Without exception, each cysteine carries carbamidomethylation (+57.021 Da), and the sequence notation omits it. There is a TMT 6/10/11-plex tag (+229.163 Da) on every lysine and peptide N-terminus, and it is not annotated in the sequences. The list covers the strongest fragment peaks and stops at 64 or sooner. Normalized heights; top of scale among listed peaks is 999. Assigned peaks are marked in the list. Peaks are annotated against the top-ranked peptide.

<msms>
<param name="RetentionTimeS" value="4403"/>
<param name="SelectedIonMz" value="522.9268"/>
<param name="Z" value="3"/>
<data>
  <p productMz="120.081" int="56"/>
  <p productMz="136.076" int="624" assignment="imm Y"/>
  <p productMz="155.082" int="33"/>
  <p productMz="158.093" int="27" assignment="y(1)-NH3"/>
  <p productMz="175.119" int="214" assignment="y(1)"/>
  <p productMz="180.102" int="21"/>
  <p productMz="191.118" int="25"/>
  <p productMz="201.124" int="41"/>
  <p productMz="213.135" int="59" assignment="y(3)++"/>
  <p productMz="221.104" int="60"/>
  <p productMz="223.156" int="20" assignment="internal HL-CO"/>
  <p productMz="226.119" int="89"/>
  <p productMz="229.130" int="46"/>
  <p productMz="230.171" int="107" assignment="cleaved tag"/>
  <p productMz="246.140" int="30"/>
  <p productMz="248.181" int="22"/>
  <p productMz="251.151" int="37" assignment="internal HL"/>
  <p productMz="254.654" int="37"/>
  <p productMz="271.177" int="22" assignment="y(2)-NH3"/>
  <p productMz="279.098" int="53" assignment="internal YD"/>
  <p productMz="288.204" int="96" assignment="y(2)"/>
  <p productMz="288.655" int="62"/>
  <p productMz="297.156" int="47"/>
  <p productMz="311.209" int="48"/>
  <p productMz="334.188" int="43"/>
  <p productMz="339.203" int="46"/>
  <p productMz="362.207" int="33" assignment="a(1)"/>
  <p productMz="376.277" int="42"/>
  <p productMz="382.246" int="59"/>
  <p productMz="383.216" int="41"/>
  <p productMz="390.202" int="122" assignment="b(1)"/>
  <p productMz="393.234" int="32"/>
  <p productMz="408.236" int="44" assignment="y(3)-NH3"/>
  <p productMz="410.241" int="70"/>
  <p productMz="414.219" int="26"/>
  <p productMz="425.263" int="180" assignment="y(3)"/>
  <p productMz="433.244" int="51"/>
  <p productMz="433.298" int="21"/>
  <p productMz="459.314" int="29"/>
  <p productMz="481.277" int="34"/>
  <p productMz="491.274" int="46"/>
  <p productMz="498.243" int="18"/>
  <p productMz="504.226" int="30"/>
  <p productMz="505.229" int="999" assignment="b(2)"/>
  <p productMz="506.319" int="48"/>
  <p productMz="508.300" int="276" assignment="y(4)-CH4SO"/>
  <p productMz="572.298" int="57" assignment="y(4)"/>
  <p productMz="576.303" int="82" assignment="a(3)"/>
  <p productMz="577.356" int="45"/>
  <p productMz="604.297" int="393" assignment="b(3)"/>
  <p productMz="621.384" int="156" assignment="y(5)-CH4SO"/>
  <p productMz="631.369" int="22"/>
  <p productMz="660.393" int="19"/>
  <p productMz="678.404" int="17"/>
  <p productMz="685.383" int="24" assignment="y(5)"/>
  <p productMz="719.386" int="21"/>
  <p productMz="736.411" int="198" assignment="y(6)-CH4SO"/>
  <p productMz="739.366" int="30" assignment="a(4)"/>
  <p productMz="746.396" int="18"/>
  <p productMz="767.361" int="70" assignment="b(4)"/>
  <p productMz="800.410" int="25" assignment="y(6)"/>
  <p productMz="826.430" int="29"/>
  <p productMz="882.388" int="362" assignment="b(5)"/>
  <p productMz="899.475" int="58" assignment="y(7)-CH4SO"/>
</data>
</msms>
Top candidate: CDVYDIM(+15.99)HLR, 99%
Modifications: oxidation on M7 | Elemental formula: C64[13C]4H108N17[15N]O20S2 | Cleavages seen: 9 of 9 | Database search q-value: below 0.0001 | Protein match: NADH dehydrogenase [ubiquinone] 1 alpha subcomplex subunit 9, mitochondrial (Ndufa9, Q9DC69) | Species: Mus musculus | Neutral mass: 1565.759 Da | Residues the ladder does not order: none

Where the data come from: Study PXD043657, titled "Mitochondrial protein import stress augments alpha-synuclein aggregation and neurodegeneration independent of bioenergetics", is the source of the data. Sample from Mus musculus. Sample details: material: spinal cord, Triton X-100 insoluble fraction; extract: 0.5% Triton X-100 insoluble fraction. The sample was digested using trypsin. Tandem mass spectra were obtained on Orbitrap Fusion Lumos.